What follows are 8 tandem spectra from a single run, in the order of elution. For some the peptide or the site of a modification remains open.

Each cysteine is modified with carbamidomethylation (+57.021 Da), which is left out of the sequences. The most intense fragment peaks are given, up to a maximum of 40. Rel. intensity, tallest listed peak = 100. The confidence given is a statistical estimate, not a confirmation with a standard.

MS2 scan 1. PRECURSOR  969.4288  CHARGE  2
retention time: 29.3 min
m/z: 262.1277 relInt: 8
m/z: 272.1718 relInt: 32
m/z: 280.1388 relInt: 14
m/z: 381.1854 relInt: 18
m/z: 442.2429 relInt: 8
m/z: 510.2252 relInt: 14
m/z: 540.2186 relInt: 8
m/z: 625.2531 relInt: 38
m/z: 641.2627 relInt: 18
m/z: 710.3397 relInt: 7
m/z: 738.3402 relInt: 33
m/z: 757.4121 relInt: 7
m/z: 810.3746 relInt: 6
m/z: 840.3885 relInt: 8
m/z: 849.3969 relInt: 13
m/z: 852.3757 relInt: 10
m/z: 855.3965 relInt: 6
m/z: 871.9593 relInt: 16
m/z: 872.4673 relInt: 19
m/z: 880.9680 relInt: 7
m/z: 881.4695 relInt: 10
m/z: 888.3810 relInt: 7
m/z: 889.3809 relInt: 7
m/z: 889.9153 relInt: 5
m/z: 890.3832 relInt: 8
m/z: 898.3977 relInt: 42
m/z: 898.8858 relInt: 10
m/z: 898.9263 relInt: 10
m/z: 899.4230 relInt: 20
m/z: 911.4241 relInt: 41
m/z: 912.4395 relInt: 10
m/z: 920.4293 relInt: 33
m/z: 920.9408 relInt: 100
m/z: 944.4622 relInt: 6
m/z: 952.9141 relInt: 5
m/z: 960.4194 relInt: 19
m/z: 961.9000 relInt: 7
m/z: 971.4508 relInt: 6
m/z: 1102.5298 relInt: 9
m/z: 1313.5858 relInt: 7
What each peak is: 272.1718 = y2 +PR, 540.2186 = y4 +TS(ph), 641.2627 = y5 +T, 855.3965 = y7 +TL, 1313.5858 = y11, 898.3977 = y15++, 280.1388 = b3 +AAH, 381.1854 = b4 +T, 510.2252 = b5 +E, 625.2531 = b6 +D, 738.3402 = b7 +I, 852.3757 = b8 +N, 442.2429 = y4-H3PO4, 757.4121 = y7-H3PO4, 1102.5298 = y10-H3PO4, 849.3969 = y15-H3PO4++, 889.3809 = y15-H2O++, 262.1277 = b3-H2O, 710.3397 = a7, 920.4293 = parent-H3PO4++, 960.4194 = parent-H2O++
Match: AAHTEDINACTLTTS(ph)PR, 0.95

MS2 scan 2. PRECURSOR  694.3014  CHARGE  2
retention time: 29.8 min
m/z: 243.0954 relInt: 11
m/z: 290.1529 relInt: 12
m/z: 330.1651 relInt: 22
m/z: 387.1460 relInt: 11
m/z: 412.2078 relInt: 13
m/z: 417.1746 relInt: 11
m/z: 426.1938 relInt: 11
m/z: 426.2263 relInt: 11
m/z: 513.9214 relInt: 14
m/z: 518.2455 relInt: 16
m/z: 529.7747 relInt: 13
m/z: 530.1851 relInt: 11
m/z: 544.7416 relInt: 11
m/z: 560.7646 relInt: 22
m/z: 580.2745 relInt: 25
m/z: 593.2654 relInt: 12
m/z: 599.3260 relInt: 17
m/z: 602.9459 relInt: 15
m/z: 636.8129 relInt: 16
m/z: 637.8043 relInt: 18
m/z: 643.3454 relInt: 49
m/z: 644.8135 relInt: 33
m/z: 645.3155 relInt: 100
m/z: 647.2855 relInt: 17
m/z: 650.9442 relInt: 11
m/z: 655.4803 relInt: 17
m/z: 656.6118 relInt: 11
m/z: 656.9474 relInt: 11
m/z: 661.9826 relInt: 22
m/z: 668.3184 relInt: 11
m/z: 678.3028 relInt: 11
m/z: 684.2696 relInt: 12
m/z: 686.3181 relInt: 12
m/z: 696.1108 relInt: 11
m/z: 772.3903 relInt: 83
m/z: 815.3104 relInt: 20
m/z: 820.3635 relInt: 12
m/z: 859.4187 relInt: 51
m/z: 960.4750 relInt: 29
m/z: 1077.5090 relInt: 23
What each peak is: 643.3454 = b6, 772.3903 = b7 +E, 859.4187 = b8 +S, 960.4750 = b9 +T, 330.1651 = y3-H3PO4, 518.2455 = y5-H3PO4, 647.2855 = y6-H3PO4, 645.3155 = parent-H3PO4++
Match: RGNTTLESTDT(ph)L, 0.90

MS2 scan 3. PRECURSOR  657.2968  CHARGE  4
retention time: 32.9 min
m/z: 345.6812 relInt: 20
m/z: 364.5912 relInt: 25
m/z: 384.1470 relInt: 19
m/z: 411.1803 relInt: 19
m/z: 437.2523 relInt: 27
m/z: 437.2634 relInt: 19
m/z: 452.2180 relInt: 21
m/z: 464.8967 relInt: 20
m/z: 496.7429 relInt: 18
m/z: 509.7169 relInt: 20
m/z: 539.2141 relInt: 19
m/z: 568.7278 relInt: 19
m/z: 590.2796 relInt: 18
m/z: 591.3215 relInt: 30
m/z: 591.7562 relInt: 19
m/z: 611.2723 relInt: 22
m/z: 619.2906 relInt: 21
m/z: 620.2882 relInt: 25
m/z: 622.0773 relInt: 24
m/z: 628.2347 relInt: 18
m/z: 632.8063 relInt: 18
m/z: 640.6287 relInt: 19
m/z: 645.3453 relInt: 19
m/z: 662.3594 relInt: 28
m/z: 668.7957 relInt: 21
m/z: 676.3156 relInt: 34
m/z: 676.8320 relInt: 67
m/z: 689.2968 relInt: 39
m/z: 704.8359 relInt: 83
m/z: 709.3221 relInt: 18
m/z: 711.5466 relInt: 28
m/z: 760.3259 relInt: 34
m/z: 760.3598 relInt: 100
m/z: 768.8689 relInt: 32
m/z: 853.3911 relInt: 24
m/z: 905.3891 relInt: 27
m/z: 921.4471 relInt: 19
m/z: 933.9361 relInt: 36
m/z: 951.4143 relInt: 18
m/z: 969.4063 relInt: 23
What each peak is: 676.3156 = y11++, 704.8359 = y12++ +G, 768.8689 = y13++ +Q, 933.9361 = y17++, 689.2968 = b7, 760.3259 = b8 +A, 619.2906 = y10-NH3++, 760.3598 = y13-NH3++, 853.3911 = y15-NH3++, 437.2523 = b5-H3PO4, 591.3215 = b7-H3PO4, 662.3594 = b8-H3PO4, 921.4471 = b11-H3PO4, 496.7429 = b12-H3PO4++, 632.8063 = parent-H3PO4++++
Match: KAPAS(ph)PGAGSDAQGPQFGWDHSLHK, 0.90

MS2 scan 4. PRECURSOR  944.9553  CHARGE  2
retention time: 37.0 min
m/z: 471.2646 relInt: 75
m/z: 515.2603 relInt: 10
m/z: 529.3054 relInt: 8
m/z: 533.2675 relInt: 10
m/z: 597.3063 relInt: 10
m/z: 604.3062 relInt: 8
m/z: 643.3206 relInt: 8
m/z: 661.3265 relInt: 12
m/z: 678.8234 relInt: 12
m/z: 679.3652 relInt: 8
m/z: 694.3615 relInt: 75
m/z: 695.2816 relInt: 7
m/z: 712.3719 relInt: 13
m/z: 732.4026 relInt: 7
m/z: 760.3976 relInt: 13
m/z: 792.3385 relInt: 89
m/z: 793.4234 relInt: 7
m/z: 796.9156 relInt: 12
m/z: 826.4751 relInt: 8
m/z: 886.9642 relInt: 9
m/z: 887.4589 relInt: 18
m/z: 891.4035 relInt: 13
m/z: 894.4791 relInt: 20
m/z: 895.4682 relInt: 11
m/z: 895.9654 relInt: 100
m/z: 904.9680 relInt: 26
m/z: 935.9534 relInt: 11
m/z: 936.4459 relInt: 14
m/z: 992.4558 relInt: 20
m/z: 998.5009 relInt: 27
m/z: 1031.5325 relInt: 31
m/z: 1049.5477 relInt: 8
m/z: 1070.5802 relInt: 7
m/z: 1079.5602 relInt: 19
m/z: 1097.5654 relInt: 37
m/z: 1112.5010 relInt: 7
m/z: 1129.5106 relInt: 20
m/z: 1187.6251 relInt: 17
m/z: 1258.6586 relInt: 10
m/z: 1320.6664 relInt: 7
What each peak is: 471.2646 = y4, 695.2816 = y6 +GS(ph), 792.3385 = y7 +P, 891.4035 = y8 +V, 992.4558 = y9 +T, 1129.5106 = y10 +H, 678.8234 = y13++ +AGV, 533.2675 = b5, 604.3062 = b6 +A, 661.3265 = b7 +G, 760.3976 = b8 +V, 998.5009 = b10 +HT, 1097.5654 = b11 +V, 597.3063 = y6-H3PO4, 694.3615 = y7-H3PO4, 793.4234 = y8-H3PO4, 894.4791 = y9-H3PO4, 1031.5325 = y10-H3PO4, 1112.5010 = y10-NH3, 1187.6251 = y12-H3PO4, 1258.6586 = y13-H3PO4, 679.3652 = y14-H3PO4++, 515.2603 = b5-H2O, 643.3206 = b7-H2O, 1079.5602 = b11-H2O, 1320.6664 = b14-H3PO4, 732.4026 = a8, 895.9654 = parent-H3PO4++, 935.9534 = parent-H2O++, 936.4459 = parent-NH3++
Match: AQFSVAGVHTVPGS(ph)PQAR, 0.99

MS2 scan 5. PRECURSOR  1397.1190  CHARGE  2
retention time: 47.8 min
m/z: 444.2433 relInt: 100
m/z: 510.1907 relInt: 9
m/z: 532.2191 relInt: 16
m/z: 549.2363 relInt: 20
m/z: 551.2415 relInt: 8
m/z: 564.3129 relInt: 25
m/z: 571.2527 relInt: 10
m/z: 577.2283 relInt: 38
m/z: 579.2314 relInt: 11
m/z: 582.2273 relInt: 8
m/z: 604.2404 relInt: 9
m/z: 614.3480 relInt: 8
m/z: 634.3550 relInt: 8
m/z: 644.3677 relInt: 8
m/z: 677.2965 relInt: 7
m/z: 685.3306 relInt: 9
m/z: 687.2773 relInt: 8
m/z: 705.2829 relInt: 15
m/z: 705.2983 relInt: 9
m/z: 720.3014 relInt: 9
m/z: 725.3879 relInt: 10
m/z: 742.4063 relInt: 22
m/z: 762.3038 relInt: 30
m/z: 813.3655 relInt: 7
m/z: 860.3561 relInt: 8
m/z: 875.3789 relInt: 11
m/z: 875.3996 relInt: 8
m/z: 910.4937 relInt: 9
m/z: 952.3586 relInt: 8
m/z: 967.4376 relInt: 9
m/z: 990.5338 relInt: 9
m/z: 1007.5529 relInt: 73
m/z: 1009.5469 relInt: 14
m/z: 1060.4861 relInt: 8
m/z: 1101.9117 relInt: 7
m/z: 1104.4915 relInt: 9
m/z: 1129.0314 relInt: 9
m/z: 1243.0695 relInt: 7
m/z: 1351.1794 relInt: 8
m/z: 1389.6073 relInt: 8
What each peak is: 444.2433 = y4, 614.3480 = y6 +GI, 742.4063 = y7 +Q, 910.4937 = y9 +PA, 1007.5529 = y10 +P, 577.2283 = b5, 705.2829 = b6 +Q, 762.3038 = b7 +G, 725.3879 = y7-NH3, 687.2773 = b6-H2O, 564.3129 = internal-PPAQGI
Match: M(ox)DSNIQGIENPGFEAS(ph)PPAQGIPEAK, 0.90

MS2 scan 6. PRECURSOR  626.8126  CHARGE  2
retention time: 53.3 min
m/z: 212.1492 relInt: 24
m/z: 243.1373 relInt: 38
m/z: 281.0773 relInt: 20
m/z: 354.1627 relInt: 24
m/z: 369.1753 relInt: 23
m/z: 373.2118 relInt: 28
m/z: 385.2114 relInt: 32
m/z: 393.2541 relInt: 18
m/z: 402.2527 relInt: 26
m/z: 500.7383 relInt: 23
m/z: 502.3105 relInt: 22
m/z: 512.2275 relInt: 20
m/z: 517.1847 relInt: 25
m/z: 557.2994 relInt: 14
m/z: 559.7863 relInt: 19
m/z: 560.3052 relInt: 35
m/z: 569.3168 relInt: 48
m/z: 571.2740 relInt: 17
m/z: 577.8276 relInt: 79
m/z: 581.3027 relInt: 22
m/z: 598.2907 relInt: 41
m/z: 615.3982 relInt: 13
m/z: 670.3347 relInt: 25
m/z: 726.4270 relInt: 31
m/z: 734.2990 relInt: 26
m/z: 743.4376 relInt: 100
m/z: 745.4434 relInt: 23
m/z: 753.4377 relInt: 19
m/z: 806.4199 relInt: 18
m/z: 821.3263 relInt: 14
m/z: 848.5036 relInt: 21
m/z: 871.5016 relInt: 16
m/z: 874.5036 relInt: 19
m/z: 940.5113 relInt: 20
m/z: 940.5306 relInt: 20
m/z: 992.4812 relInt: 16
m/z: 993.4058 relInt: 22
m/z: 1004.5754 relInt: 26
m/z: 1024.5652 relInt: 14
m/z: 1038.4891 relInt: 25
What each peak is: 402.2527 = y3 +NLR, 743.4376 = y6 +ELV, 871.5016 = y7 +Q, 1038.4891 = y8 +S(ph), 726.4270 = y6-NH3, 940.5306 = y8-H3PO4, 734.2990 = b6-H2O, 577.8276 = parent-H3PO4++
Match: TLS(ph)QELVNLR, 0.85; T(ph)LSQELVNLR, 0.05

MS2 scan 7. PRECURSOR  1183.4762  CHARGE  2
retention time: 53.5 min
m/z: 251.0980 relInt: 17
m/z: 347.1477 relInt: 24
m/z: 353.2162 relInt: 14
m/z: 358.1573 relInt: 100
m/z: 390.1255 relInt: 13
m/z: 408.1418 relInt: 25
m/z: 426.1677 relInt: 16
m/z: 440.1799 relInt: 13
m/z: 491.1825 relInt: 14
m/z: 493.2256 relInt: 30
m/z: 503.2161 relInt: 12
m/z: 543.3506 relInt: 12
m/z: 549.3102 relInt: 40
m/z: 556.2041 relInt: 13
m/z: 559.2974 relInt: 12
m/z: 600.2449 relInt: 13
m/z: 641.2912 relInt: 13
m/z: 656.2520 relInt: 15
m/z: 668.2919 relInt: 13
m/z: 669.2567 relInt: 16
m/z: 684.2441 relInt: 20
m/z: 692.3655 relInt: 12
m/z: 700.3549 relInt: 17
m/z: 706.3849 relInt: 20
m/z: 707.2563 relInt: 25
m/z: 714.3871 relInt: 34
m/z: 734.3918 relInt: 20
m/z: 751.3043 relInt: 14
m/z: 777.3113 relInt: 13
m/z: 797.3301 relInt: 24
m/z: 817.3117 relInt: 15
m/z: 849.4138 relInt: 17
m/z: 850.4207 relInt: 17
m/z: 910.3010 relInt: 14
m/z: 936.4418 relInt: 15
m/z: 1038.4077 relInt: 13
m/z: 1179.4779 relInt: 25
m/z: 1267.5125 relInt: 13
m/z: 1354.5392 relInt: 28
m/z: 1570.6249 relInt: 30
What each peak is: 549.3102 = y4, 734.3918 = y6 +AN, 849.4138 = y7 +D, 936.4418 = y8 +S, 358.1573 = b3 +LED, 668.2919 = b5 +YF, 797.3301 = b6 +E, 503.2161 = b4-H2O, 440.1799 = internal-YFE, 850.4207 = y7 isotope
Match: LEDYFETDS(ph)SYSDANNFIR, 0.40; LEDYFETDSS(ph)YSDANNFIR, 0.20; LEDYFET(ph)DSSYSDANNFIR, 0.20; LEDYFETDSSY(ph)SDANNFIR, 0.10

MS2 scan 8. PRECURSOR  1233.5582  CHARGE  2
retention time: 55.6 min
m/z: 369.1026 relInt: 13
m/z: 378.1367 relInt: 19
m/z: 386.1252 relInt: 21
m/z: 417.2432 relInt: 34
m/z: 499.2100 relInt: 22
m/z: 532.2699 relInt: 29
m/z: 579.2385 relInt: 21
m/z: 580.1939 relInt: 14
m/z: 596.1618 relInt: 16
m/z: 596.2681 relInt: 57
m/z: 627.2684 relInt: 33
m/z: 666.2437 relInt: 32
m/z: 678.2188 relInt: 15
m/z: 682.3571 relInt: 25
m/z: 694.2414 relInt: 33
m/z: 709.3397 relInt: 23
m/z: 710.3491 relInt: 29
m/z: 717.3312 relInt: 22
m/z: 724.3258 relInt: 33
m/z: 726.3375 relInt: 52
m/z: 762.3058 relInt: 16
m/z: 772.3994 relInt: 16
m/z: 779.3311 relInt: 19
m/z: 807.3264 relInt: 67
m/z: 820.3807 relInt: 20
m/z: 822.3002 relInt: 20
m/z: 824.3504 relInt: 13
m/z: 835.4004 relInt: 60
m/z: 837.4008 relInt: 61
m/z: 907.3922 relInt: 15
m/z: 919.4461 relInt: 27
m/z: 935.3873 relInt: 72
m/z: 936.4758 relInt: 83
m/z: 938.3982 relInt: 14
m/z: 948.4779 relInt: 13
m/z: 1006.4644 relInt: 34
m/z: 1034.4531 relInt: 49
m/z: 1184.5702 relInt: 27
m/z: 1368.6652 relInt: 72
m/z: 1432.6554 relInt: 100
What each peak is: 417.2432 = y3 +LER, 532.2699 = y4 +D, 835.4004 = y7 +GM(ox)V, 948.4779 = y8 +L, 1432.6554 = y12, 378.1367 = b3 +LPS(ph), 580.1939 = b5 +SD, 694.2414 = b6 +N, 807.3264 = b7 +L, 935.3873 = b8 +Q, 1034.4531 = b9 +V, 1368.6652 = y12-CH4SO, 596.2681 = b6-H3PO4, 709.3397 = b7-H3PO4, 837.4008 = b8-H3PO4, 936.4758 = b9-H3PO4, 666.2437 = a6, 779.3311 = a7, 907.3922 = a8, 1184.5702 = parent-H3PO4++
Match: LPS(ph)SDNLQVPEEELGM(ox)VDLER, 0.60; LPSS(ph)DNLQVPEEELGM(ox)VDLER, 0.35

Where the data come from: Sampled organism(s): Homo sapiens. Protein cleavage by trypsin. Recorded on autoflex.